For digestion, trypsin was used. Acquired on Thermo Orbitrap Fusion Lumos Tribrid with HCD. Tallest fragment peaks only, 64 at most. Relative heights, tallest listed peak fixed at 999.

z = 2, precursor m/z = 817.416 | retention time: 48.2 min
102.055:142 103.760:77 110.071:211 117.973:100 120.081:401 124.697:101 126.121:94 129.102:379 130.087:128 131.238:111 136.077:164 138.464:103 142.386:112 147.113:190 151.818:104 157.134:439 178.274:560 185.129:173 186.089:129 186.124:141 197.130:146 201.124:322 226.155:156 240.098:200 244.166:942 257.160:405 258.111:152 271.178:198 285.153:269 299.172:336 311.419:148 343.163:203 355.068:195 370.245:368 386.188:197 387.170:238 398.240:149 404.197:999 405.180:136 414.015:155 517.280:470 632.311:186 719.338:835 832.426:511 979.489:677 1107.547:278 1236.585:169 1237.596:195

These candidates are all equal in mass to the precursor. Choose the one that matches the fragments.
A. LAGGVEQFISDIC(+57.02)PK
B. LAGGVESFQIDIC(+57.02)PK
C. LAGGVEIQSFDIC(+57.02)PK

Answer: A (LAGGVEQFISDIC(+57.02)PK).

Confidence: confident, 99%
Assignments:
mz,ion
147.113,y1 +K
244.166,y2 +P
404.197,y3 +C(+57.02)
517.280,y4 +I
632.311,y5 +D
719.338,y6 +S
832.426,y7 +I
979.489,y8 +F
1107.547,y9 +Q
1236.585,y10 +E
185.129,b2 +LA
299.172,b4 +GG
398.240,b5 +V
129.102,y1-H2O
130.087,y1-NH3
226.155,y2-H2O
386.188,y3-H2O
387.170,y3-NH3
157.134,a2
271.178,a4
370.245,a5
186.089,AGG internal
201.124,IS internal
240.098,EQ-H2O internal
258.111,EQ internal
343.163,GGVE internal
405.180,EQF internal
102.055,Imm-E
120.081,Imm-F
1237.596,y10 13C